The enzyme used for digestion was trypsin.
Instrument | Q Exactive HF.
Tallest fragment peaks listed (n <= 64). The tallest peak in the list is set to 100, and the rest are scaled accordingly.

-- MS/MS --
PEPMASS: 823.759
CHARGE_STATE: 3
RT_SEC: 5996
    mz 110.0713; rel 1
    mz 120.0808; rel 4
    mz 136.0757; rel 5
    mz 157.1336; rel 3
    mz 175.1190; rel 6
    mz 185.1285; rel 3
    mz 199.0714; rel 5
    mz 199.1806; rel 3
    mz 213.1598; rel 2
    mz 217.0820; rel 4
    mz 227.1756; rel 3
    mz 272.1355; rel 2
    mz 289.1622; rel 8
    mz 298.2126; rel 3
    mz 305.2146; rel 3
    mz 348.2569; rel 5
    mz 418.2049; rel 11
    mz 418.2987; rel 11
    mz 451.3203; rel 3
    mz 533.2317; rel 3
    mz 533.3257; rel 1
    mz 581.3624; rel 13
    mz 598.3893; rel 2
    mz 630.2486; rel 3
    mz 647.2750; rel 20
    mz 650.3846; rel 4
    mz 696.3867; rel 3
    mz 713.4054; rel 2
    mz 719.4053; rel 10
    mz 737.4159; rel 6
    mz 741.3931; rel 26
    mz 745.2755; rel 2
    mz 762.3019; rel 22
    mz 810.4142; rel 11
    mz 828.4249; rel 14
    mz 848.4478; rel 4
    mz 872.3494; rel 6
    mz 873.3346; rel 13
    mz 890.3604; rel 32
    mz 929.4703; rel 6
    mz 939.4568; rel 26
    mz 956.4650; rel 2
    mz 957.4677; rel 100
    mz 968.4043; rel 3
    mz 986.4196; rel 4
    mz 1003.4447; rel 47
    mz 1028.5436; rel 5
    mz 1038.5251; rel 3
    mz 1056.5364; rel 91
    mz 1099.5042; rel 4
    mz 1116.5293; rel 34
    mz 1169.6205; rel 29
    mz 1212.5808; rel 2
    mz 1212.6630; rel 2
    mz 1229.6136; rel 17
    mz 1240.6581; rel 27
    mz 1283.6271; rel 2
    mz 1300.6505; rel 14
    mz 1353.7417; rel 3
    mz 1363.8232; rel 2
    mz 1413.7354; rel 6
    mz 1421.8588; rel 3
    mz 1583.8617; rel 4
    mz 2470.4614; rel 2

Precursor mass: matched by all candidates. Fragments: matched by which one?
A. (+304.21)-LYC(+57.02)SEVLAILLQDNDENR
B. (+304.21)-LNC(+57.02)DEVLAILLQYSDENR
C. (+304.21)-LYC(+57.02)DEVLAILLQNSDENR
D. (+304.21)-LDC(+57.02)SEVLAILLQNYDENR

A
Ion matches (b and y): 21 for A, 5 for B, 7 for C and 6 for D.

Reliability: 99%
Fragment ions:
| m/z | ion |
|---|---|
| 175.1190 | y1 |
| 289.1622 | y2 |
| 418.2049 | y3 |
| 533.2317 | y4 |
| 647.2750 | y5 |
| 762.3019 | y6 |
| 890.3604 | y7 |
| 1003.4447 | y8 |
| 1116.5293 | y9 |
| 1229.6136 | y10 |
| 1300.6505 | y11 |
| 1413.7354 | y12 |
| 418.2987 | b1 |
| 581.3624 | b2 |
| 741.3931 | b3 |
| 828.4249 | b4 |
| 957.4677 | b5 |
| 1056.5364 | b6 |
| 1169.6205 | b7 |
| 1240.6581 | b8 |
| 1353.7417 | b9 |
| 272.1355 | y2-NH3 |
| 630.2486 | y5-NH3 |
| 745.2755 | y6-NH3 |
| 872.3494 | y7-H2O |
| 873.3346 | y7-NH3 |
| 986.4196 | y8-NH3 |
| 1099.5042 | y9-NH3 |
| 1212.5808 | y10-NH3 |
| 1283.6271 | y11-NH3 |
| 810.4142 | b4-H2O |
| 939.4568 | b5-H2O |
| 1038.5251 | b6-H2O |
| 929.4703 | a5 |
| 1028.5436 | a6 |
| 1212.6630 | a8 |
| 157.1336 | internal LA-CO |
| 185.1285 | internal LA |
| 199.0714 | internal SE-H2O |
| 199.1806 | internal IL-CO |
| 213.1598 | internal VL |
| 217.0820 | internal SE |
| 227.1756 | internal IL |
| 298.2126 | internal LAI |
| 136.0757 | Y immonium |
| 305.2146 | tag ion |